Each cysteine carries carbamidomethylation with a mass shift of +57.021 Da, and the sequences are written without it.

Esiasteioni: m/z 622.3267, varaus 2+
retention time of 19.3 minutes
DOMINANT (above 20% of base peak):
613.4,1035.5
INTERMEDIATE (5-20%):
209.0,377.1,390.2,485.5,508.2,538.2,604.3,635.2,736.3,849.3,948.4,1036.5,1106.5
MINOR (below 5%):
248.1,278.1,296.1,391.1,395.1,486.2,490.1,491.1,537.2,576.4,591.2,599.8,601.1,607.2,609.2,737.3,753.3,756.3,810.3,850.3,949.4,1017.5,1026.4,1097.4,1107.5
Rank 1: HASVLTGCTVAK, 99%
Modified residues: only the fixed ones
Chemical formula: C52H90N16O17S
Error: -0.2 ppm
Share of listed intensity explained: 80%
Bonds covered: 8 of 11
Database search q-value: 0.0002
Observed mass: 1242.639 Da
Annotation: y6 at 635.2; y7 at 736.3; y8 at 849.3; y9 at 948.4; y10 at 1035.5; y11 at 1106.5; b2 at 209.0; b3 at 296.1; b4 at 395.1; b5 at 508.2; b6 at 609.2; b10 at 1026.4; b11 at 1097.4; y10-H2O at 1017.5; b3-H2O at 278.1; b4-H2O at 377.1; b6-H2O at 591.2; parent-H2O++ at 613.4; y7 isotope at 737.3; y8 isotope at 850.3; y9 isotope at 949.4; y10 isotope at 1036.5; y11 isotope at 1107.5

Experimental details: Sample conditions: run type: standard; material: synthetic tryptic peptide pool. Spectra were acquired by CID fragmentation; the instrument was Orbitrap Fusion ETD. Fragments were measured at unit resolution, so match them within 0.5 m/z. Source: synthetic peptides.